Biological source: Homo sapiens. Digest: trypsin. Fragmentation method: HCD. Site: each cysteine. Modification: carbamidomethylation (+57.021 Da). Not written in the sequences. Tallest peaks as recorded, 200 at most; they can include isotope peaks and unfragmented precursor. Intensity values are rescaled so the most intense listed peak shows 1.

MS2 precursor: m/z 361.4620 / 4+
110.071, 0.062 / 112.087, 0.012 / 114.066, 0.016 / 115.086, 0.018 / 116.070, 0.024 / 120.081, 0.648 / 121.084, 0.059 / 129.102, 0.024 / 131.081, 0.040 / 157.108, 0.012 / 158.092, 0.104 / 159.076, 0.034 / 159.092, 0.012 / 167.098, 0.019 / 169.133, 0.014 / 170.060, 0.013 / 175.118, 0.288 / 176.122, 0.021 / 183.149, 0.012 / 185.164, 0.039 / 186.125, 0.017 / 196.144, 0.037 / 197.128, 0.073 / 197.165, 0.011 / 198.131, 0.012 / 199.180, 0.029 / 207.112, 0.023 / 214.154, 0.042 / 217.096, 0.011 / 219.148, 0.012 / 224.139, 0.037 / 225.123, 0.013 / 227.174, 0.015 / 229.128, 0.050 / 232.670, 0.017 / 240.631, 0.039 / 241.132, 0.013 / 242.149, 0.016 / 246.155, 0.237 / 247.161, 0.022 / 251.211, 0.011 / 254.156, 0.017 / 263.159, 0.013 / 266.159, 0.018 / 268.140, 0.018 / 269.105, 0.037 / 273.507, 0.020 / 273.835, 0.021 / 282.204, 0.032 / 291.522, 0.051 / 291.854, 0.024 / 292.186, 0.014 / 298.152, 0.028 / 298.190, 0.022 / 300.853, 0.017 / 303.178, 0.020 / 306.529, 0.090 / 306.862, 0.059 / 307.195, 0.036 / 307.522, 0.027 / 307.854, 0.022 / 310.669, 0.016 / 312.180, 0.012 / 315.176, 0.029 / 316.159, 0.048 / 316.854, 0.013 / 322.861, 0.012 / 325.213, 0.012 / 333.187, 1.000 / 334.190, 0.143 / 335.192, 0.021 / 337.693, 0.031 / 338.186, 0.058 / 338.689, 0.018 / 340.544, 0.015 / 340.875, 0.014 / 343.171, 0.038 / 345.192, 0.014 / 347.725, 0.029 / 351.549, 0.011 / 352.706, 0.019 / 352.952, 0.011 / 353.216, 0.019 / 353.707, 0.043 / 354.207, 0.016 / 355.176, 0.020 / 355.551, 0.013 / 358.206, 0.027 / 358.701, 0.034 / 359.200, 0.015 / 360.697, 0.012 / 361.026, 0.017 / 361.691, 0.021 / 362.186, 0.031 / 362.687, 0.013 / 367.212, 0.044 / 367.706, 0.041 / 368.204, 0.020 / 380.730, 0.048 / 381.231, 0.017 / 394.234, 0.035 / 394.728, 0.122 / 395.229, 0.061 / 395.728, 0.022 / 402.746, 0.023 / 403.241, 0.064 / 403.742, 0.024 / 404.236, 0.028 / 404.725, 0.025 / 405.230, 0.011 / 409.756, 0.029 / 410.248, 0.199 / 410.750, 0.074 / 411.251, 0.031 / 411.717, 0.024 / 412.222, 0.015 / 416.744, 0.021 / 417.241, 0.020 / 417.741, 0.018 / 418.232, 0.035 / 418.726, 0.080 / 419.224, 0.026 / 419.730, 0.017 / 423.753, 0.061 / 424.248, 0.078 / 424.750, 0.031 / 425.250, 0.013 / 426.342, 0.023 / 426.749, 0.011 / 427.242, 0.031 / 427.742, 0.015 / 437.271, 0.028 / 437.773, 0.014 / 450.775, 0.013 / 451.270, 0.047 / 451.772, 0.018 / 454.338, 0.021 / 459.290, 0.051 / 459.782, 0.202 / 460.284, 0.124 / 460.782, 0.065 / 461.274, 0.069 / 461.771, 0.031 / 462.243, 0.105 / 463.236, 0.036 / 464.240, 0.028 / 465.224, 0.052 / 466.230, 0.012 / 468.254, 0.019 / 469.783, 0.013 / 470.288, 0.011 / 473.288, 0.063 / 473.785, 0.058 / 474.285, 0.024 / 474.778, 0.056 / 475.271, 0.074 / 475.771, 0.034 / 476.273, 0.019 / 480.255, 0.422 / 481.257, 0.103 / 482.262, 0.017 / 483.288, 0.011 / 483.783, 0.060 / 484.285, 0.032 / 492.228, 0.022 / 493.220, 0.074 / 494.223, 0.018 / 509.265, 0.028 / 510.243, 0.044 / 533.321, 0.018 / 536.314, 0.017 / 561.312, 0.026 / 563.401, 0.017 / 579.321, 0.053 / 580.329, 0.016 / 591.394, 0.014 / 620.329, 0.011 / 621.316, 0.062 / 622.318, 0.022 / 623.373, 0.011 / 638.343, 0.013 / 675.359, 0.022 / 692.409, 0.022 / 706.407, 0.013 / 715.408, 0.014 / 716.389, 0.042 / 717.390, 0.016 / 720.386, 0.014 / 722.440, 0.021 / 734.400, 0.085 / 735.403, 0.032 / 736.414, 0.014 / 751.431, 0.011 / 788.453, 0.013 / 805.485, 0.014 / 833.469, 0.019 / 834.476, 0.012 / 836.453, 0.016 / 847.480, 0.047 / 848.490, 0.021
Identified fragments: 175.118 y1+ +R; 246.155 y2+ +A; 333.187 y3+ +S; 167.098 y3++; 480.255 y4+ +F; 240.631 y4++; 579.321 y5+ +V; 692.409 y6+ +L; 805.485 y7+ +L; 242.149 b2+ +QL; 510.243 b4+ +MH; 638.343 b5+ +K; 751.431 b6+ +L; 157.108 y1-H2O+; 158.092 y1-NH3+; 229.128 y2-NH3+; 315.176 y3-H2O+; 316.159 y3-NH3+; 462.243 y4-H2O+; 561.312 y5-H2O+; 224.139 b2-H2O+; 225.123 b2-NH3+; 355.176 b3-H2O+; 493.220 b4-NH3+; 620.329 b5-H2O+; 621.316 b5-NH3+; 310.669 b5-H2O++; 734.400 b6-NH3+; 367.212 b6-H2O++; 367.706 b6-NH3++; 847.480 b7-NH3+; 423.753 b7-H2O++; 424.248 b7-NH3++; 473.288 b8-H2O++; 214.154 a2+; 345.192 a3+; 131.081 internal SA-CO; 159.076 internal SA; 199.180 internal LL-CO; 227.174 internal LL; 266.159 internal HK; 269.105 internal MH; 454.338 internal KLLV; 110.071 Imm-H; 112.087 Imm-R-NH3; 120.081 Imm-F; 121.084 Imm-F 13C; 176.122 y1+ 13C; 241.132 y4++ 13C; 247.161 y2+ 13C; 334.190 y3+ 13C; 335.192 y3+ 13C2; 368.204 b6-NH3++ 13C; 424.750 b7-NH3++ 13C; 425.250 b7-NH3++ 13C2; 481.257 y4+ 13C; 482.262 y4+ 13C2; 494.223 b4-NH3+ 13C; 580.329 y5+ 13C; 622.318 b5-NH3+ 13C; 735.403 b6-NH3+ 13C; 848.490 b7-NH3+ 13C
Assignment: QLMHKLLVFSAR
Reliability: 99%
Calculated mass: 1441.8228 Da; Matched intensity: 53%; Source protein: UNC5C-like protein (UNC5CL, Q8IV45); Protein positions: 95-106; Residues whose order the peaks leave open: Q1-L2, M3-H4